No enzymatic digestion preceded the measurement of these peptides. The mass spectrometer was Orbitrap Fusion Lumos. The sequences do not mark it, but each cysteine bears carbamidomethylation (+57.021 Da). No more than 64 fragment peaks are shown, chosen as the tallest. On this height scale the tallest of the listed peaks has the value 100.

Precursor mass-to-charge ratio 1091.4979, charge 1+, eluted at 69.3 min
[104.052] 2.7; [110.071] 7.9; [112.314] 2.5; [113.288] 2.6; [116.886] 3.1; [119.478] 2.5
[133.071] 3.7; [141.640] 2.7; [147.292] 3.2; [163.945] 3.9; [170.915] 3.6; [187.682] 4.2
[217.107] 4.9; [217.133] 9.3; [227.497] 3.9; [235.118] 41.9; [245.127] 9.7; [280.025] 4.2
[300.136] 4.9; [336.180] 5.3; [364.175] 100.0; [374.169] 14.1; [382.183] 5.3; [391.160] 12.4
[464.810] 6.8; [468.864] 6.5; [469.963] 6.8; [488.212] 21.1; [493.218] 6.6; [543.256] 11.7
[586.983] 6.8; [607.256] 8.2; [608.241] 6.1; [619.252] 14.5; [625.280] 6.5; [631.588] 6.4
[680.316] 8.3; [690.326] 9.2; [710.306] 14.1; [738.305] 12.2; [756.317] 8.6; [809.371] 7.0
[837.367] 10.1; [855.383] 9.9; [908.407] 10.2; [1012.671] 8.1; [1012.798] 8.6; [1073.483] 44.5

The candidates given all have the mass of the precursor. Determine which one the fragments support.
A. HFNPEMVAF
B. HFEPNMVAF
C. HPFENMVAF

Best fit: C
Count the b and y ions that match: 3 for A, 3 for B and 6 for C.

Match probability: 0.99
Explained peaks:
1073.48 → parent-H2O
235.12 → b2
488.21 → int(PFEN)
619.25 → int(PFENM)
710.31 → y6
374.17 → int(PFE)
391.16 → int(FEN)
738.31 → b6-H2O
908.41 → b8-H2O
837.37 → b7-H2O
855.38 → b7
756.32 → b6
607.26 → b5-H2O
110.07 → H immonium
493.22 → b4-H2O
625.28 → b5
608.24 → b5-NH3
382.18 → b3
104.05 → M immonium